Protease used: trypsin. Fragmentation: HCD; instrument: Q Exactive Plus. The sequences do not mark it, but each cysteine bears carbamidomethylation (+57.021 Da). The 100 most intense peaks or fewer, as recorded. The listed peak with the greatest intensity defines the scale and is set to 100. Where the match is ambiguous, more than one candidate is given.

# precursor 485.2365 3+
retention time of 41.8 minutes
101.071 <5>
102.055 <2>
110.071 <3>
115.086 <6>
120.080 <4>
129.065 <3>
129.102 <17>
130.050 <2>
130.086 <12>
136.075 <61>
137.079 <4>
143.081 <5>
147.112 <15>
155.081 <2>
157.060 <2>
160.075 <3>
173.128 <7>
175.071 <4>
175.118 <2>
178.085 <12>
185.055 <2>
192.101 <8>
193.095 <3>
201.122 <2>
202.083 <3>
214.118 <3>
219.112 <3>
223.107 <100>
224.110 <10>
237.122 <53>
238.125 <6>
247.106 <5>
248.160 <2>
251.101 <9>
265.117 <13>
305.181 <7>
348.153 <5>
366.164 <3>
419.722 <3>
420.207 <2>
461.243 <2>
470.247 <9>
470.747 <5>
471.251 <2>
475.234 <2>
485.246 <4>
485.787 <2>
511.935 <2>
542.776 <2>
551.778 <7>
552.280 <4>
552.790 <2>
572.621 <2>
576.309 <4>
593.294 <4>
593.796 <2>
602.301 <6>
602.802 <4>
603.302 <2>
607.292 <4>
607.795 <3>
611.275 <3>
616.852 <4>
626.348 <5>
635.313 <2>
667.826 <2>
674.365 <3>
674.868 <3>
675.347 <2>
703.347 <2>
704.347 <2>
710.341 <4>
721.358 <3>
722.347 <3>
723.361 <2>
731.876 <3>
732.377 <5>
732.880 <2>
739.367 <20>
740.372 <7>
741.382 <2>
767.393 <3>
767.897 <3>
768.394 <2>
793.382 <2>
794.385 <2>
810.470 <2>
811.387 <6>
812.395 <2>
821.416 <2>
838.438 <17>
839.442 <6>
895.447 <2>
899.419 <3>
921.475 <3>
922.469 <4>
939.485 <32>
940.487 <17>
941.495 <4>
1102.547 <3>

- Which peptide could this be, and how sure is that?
  1. SYTYTVYRDGTK: very strong

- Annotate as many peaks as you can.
  y1 +K 147.11, y2 +T 248.16, y3 +G 305.18, y4 +D 420.21, y5 +R 576.31, y6 +Y 739.37, y7 +V 838.44, y7^2+ 419.72, y8 +T 939.49, y8^2+ 470.25, y9 +Y 1102.55, y9^2+ 551.78, y10^2+ +T 602.30, b2 +SY 251.10, y1-H2O 129.10, y1-NH3 130.09, y6-H2O 721.36, y6-NH3 722.35, y7-NH3 821.42, y8-H2O 921.48, y8-H2O^2+ 461.24, y9-H2O^2+ 542.78, y10-H2O^2+ 593.29, a2 223.11, int. TV-CO 173.13, int. TV 201.12, int. YT-CO 237.12, int. YT-H2O 247.11, int. YT 265.12, int. TYT-H2O 348.15, int. TYT 366.16, imm. Y 136.08, imm. Y 13C 137.08, a2 13C 224.11, int. YT-CO 13C 238.13, y8^2+ 13C 470.75, y8^2+ 13C2 471.25, y9^2+ 13C 552.28, y10-H2O^2+ 13C 593.80, y10^2+ 13C 602.80, y10^2+ 13C2 603.30, y6 13C 740.37, y6 13C2 741.38, y7 13C 839.44, y8 13C 940.49, y8 13C2 941.50

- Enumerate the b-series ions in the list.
  b2.